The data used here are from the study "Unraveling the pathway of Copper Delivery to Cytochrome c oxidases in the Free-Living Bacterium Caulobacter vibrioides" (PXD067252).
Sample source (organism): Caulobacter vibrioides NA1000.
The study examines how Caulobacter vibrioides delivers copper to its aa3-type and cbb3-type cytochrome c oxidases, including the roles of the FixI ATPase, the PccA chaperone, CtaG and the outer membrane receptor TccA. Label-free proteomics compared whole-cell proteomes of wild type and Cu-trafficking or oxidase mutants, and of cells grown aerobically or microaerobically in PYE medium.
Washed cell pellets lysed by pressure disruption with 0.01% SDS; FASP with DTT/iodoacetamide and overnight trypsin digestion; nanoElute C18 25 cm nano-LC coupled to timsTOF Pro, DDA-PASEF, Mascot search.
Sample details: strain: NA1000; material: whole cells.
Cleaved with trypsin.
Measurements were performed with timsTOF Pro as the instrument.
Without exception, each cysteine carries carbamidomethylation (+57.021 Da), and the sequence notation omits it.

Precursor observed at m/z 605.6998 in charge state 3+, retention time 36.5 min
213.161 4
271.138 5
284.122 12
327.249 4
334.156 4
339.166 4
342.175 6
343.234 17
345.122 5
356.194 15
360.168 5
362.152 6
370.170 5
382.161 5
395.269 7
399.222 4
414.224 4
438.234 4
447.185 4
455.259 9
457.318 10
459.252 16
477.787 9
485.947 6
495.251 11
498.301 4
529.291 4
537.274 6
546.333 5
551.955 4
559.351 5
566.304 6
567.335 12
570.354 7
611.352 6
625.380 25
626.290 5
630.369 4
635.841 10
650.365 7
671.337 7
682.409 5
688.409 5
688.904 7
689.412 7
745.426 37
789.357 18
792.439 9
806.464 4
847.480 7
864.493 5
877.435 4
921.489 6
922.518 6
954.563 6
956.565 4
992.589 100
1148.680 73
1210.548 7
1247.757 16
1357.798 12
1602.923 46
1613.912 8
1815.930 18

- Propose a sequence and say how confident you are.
  * LVLNQVGVPGRPEIPVK 0.99

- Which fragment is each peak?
  b2 at 213.161; internal NQV at 342.175; y3 at 343.234; internal LNQ at 356.194; internal VLNQ at 455.259; internal PGRPE at 537.274; y10²⁺ at 546.333; b11²⁺ at 567.335; internal PGRPEI at 650.365; y6 at 682.409; y13²⁺ at 688.409; y14²⁺ at 745.426; b8-NH3 at 806.464; y9 at 992.589; y11 at 1148.680; y12 at 1247.757; y13-H2O at 1357.798; y15 at 1602.923

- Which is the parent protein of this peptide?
  Pilus assembly ATPase CpaE (cpaE, A0A0H3CAK9), residues 429 to 445.

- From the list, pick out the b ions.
  b2 and b11.